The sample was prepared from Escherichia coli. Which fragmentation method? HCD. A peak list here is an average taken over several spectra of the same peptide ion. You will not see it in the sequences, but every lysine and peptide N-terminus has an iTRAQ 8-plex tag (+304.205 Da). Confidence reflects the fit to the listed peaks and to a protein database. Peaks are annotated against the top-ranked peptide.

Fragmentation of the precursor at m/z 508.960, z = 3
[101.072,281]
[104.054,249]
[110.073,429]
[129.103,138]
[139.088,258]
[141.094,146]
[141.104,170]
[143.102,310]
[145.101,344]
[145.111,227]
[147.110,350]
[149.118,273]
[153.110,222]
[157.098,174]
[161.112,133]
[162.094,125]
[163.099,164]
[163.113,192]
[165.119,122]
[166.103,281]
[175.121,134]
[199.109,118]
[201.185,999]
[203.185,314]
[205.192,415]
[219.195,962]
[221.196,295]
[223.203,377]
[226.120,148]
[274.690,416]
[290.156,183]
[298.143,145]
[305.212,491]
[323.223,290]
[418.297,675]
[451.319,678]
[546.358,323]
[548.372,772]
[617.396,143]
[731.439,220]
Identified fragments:
451.32	y1 +K
548.37	y2 +P
274.69	y2^2+
418.30	b1 +I
546.36	b2 +Q
617.40	b3 +A
731.44	b4 +N
101.07	imm. Q
104.05	imm. M
305.21	whole tag
Top candidate: IQANMDPK 99%
PTMs: only the fixed ones
Formula: C52[13C]14H113N17[15N]2O19S
Calculated mass: 1523.8591 Da
Explained intensity: 33%
Cleavages seen: 6 of 7